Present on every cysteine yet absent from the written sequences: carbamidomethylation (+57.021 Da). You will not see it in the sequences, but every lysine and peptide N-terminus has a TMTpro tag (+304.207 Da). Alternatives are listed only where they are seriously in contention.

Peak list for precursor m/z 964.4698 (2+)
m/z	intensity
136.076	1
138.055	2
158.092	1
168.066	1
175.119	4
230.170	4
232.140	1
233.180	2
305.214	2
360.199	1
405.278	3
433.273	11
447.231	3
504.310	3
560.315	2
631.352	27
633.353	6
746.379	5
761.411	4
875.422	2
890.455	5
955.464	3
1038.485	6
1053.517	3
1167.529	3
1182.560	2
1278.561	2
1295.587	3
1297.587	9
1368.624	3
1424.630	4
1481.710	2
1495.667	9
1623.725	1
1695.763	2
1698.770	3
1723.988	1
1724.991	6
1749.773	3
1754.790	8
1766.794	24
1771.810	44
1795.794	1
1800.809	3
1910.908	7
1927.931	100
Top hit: QAEQEYEDALSQGR
Certainty: 0.99
Theoretical neutral mass: 1926.9244 Da | Share of listed intensity explained: 67% | Source protein: LOW QUALITY PROTEIN: von Willebrand factor A domain-containing protein 5A (LOC103058116, A0A9F3QWA7) | Organism: Python bivittatus | Precursor neutral mass: 1926.925 Da | Stretches of unproven order: none
Peak annotations: parent 1927.931; y6 631.352; b1 433.273; b8 1297.587; y13 1495.667; b3 633.353; y9 1038.485; b5 890.455; y7 746.379; b4 761.411; y12 1424.630; y1 175.119; y11 1295.587; b2 504.310; b6 1053.517; y10 1167.529; y4 447.231; b9 1368.624; parent-H2O++ 955.464; a1 405.278; whole tag 305.214; y11-NH3 1278.561; b7 1182.560; b10 1481.710; y8 875.422; y5 560.315; y3 360.199; y2 232.140; y1-NH3 158.092; imm. Y 136.076

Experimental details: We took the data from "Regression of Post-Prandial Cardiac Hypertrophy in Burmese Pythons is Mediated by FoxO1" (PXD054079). The sample is from Python bivittatus. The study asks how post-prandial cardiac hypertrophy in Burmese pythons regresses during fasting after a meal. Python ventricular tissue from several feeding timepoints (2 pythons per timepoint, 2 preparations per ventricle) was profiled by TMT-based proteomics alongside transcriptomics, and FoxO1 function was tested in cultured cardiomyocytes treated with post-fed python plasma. Experimental condition: material: heart ventricle tissue; mixed: pooled feeding timepoints (TMT multiplex). Digestion of the proteins employed trypsin. Instrument of acquisition: Q Exactive HF-X. Peaks come from MaxQuant's processed lists, in which most multiply charged fragments are given as 1+.